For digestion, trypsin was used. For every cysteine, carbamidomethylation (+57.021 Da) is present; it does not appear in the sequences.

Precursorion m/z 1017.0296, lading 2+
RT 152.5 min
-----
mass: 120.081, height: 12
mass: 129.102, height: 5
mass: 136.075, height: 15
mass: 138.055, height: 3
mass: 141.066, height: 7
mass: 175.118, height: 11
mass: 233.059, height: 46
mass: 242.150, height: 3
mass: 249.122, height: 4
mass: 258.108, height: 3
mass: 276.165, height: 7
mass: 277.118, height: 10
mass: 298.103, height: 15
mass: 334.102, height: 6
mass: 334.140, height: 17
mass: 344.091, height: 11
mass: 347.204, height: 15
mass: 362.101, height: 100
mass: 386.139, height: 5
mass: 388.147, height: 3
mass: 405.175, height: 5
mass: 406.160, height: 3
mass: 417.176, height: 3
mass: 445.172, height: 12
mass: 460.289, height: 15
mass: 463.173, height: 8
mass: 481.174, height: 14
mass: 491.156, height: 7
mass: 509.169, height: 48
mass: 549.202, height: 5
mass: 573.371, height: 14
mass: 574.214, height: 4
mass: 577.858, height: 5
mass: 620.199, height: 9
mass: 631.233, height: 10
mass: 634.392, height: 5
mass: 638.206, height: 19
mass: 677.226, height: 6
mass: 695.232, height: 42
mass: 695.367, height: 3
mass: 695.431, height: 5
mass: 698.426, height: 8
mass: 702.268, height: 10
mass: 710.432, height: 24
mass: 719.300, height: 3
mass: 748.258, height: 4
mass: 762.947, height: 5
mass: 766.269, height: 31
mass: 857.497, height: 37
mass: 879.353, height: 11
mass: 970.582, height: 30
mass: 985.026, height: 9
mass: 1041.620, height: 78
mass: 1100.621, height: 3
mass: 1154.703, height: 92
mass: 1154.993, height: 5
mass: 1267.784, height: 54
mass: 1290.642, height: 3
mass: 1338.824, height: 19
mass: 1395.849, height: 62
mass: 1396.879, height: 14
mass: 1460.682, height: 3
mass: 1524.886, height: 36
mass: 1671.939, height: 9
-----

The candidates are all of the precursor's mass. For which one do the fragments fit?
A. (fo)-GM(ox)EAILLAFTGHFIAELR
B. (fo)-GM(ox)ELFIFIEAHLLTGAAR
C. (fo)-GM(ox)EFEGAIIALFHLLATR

C
Matched b and y ions by option: 4 for A, 4 for B and 26 for C.

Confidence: good, 90%
Fragment ions: b3 362.101, y10 1154.703, y9 1041.620, y13 1395.849, y11 1267.784, b4 509.169, b2 233.059, b6 695.232, y7 857.497, y14 1524.886, b7 766.269, y8 970.582, y6 710.432, b5 638.206, y12 1338.824, internal FEG 334.140, y4 460.289, y3 347.204, b3-64 298.103, a4 481.174, y5 573.371, immonium F 120.081, b4-64 445.172, b3-18 344.091, b8 879.353, y1 175.118, b6-64 631.233, internal EF 277.118, b7-64 702.268, precursor-64^2 985.026, b5-18 620.199, y13^2 698.426, y2 276.165, b4-18 491.156, a3 334.102, b6-18 677.226, internal FEGA 405.175, y10^2 577.858, y14^2 762.947, y11^2 634.392, b5-64 574.214, b7-18 748.258, internal EF-28 249.122, internal EGA 258.108, b13 1460.682, internal GAI 242.150, internal EFE 406.160, internal EFE-18 388.147